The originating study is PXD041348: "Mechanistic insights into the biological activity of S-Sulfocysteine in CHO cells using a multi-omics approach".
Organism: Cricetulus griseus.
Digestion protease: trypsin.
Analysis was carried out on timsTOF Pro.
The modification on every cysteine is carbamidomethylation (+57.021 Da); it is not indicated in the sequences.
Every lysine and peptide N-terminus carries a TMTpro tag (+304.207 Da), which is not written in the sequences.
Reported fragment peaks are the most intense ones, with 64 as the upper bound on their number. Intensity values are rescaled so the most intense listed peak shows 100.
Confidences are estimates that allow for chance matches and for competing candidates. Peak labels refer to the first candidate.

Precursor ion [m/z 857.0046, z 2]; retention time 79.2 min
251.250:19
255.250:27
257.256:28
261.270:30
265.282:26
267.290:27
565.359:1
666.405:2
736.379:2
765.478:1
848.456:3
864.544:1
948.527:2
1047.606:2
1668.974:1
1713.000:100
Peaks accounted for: 1713.000 -> parent, 666.405 -> y3, 948.527 -> b7, 736.379 -> b5, 1047.606 -> b8, 565.359 -> y2, 864.544 -> y5, 765.478 -> y4
Best match: TGGSEIVVTNK [90%]
Modified residues: only the fixed ones | Formula: C62[13C]14H131N15[15N]4O24 | Calculated mass: 1711.9965 Da | Mass error: -1.1 ppm | Share of listed intensity explained: 41% | Bonds covered: 5 of 10 | Order not shown by the fragments: T1-E5, N10-K11